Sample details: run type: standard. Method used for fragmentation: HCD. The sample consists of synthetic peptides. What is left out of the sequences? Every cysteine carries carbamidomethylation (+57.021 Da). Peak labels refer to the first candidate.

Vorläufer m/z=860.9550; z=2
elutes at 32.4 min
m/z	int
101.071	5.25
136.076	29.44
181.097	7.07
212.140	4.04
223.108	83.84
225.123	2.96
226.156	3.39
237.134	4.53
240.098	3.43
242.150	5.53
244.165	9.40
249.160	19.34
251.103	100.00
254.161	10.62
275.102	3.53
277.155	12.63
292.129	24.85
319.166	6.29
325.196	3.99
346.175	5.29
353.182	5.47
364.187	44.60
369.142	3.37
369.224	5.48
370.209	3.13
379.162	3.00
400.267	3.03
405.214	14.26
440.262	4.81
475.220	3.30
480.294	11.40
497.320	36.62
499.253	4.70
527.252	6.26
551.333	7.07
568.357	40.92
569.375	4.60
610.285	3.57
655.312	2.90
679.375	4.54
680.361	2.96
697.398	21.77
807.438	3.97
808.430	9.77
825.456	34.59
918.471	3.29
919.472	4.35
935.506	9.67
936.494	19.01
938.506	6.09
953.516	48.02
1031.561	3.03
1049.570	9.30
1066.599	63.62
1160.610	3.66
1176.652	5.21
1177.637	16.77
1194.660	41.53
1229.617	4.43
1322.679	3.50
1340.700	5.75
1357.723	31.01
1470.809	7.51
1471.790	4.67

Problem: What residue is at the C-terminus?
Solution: Lysine, K.

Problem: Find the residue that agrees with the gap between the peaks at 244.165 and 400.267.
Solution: That is a gap of 156.102, so it matches arginine (R) (residue mass 156.101).

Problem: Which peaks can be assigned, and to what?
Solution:
- y2 +PK, 244.165
- y3 +R, 400.267
- y4 +P, 497.320
- y5 +A, 568.357
- y6 +E, 697.398
- y7 +Q, 825.456
- y8 +Q, 953.516
- y9 +L, 1066.599
- y10 +Q, 1194.660
- y11 +Y, 1357.723
- y12 +L, 1470.809
- b2 +SY, 251.103
- b3 +L, 364.187
- b4 +Y, 527.252
- b5 +Q, 655.312
- y2-H2O, 226.156
- y4-NH3, 480.294
- y5-NH3, 551.333
- y7-NH3, 808.430
- y8-H2O, 935.506
- y8-NH3, 936.494
- y9-NH3, 1049.570
- y10-H2O, 1176.652
- y10-NH3, 1177.637
- y11-NH3, 1340.700
- b3-H2O, 346.175
- a2, 223.108
- a4, 499.253
- int. QL, 242.150
- int. YL-CO, 249.160
- int. PR, 254.161
- int. YL, 277.155
- int. YQ, 292.129
- int. APR, 325.196
- int. QLQ, 370.209
- int. LYQ, 405.214
- Imm-Q, 101.071
- Imm-Y, 136.076

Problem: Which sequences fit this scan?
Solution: SYLYQLQQEAPRPK
ID confidence: 0.99

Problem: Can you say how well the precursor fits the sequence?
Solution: Against the calculated m/z of 860.9545, the error is +0.6 ppm.